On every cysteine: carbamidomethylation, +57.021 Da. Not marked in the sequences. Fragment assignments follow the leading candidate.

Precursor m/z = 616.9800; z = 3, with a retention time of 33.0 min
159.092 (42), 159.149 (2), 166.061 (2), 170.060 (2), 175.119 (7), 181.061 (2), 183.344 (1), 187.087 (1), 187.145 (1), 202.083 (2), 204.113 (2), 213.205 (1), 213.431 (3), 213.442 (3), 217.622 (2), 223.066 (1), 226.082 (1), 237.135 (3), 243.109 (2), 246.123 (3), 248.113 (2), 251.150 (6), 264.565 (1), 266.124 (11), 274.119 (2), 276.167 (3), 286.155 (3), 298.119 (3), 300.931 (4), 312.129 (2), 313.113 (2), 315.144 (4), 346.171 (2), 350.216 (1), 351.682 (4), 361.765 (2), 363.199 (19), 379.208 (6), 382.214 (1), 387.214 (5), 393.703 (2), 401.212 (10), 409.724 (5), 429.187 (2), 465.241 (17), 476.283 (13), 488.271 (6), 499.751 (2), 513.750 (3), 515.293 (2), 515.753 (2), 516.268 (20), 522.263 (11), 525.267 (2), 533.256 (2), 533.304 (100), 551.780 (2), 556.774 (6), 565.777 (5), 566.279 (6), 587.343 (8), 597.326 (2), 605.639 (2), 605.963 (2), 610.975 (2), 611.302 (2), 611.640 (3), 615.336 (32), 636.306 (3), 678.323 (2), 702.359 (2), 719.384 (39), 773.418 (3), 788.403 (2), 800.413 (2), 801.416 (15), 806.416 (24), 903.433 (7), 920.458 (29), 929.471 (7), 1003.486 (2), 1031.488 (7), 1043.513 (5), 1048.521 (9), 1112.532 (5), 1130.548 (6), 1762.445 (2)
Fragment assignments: {"175.119": "y1 +R", "276.167": "y2 +T", "363.199": "y3 +S", "476.283": "y4 +L", "533.304": "y5 +G", "719.384": "y6 +W", "806.416": "y7 +S", "920.458": "y8 +N", "1048.521": "y9 +Q", "266.124": "b3 +AGH", "379.208": "b4 +L", "516.268": "b5 +H", "615.336": "b6 +V", "801.416": "b7 +W", "401.212": "b7++", "929.471": "b8 +Q", "465.241": "b8++", "1043.513": "b9 +N", "522.263": "b9++", "1130.548": "b10 +S", "565.777": "b10++", "346.171": "y3-NH3", "515.293": "y5-H2O", "702.359": "y6-NH3", "351.682": "y6-NH3++", "788.403": "y7-H2O", "903.433": "y8-NH3", "1031.488": "y9-NH3", "515.753": "y9-H2O++", "248.113": "b3-H2O", "597.326": "b6-H2O", "513.750": "b9-NH3++", "1112.532": "b10-H2O", "556.774": "b10-H2O++", "678.323": "b12-H2O++", "488.271": "a5", "587.343": "a6", "773.418": "a7", "610.975": "precursor-H2O+++", "611.302": "precursor-NH3+++", "202.083": "internal NS", "237.135": "internal HV", "243.109": "internal QN", "246.123": "internal SW-CO", "251.150": "internal HL", "274.119": "internal SW", "286.155": "internal VW", "315.144": "internal WQ", "350.216": "internal LHV", "429.187": "internal WQN", "159.092": "imm(W)", "566.279": "b10++ M+1", "611.640": "precursor-NH3+++ M+1"}
Possible identities:
#1 AGHLHVWQNSWGLSTR [firm]
Elemental formula: C83H121N27O22; Calculated mass: 1847.9179 Da; Precursor neutral mass: 1847.918 Da

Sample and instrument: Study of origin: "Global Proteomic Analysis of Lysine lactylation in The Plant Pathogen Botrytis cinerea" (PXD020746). Proteome-wide survey of lysine lactylation in the necrotrophic plant pathogen Botrytis cinerea. Mycelial proteins from a pooled set of cultures were digested, lactylated peptides were enriched with a pan anti-lactyllysine antibody and identified by LC-MS/MS; there is no comparison between conditions. Cleavage enzyme: trypsin. Acquired on Q Exactive HF with HCD.